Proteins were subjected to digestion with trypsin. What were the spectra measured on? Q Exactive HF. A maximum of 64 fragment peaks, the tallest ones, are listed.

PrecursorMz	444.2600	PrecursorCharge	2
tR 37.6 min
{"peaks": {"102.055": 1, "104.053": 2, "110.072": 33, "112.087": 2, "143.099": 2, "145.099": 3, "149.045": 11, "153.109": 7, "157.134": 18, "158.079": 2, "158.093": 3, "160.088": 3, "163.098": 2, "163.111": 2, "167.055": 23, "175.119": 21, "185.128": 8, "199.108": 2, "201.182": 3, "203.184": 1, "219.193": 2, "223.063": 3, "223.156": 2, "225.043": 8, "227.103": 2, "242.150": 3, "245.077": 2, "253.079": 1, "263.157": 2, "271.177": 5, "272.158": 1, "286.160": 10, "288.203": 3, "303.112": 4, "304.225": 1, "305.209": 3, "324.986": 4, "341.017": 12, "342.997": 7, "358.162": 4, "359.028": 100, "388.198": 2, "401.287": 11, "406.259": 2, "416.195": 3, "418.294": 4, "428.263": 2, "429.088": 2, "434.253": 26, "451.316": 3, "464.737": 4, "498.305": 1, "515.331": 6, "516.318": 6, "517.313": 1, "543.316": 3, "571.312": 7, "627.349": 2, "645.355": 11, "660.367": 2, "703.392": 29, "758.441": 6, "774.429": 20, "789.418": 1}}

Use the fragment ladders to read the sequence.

At charge 2+, a precursor m/z of 444.2600 gives a neutral mass of 886.505 Da.

y series, reading in from the C-terminus, initial value water plus a proton (19.018):
y1 175.119: +156.101 = R
y2 288.203: +113.084 = L/I
y3 401.287: +113.084 = L/I
y4 515.331: +114.044 = N
y6 703.392: +188.061 = tentatively G + M, or S + T, order unknown
y7 774.429: +71.037 = A
Between the last y ion and the whole peptide (MH+): 113.08 = L/I

In the b series, reading runs from the N-terminus and begins at a proton (1.007):
b2 185.128: +184.121 = tentatively A + L/I, order unknown
b3 242.150: +57.022 = G

Between the cleavages of b 242.150 and y 515.331, by the precursor mass: 131.04 = M

matched_peptide = LAGMNLIR; calculated_mass = 886.506 Da. Telling L from I takes more than these masses.

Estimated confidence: high
Annotation:
* 703.392 = y6
* 175.119 = y1
* 774.429 = y7
* 157.134 = a2
* 401.287 = y3
* 185.128 = b2
* 515.331 = y4
* 271.177 = y2-NH3
* 303.112 = int(GMN)
* 242.150 = b3
* 288.203 = y2
* 158.093 = y1-NH3
* 416.195 = int(GMNL)
* 104.053 = imm. M
* 112.087 = imm. R-NH3
* 498.305 = y4-NH3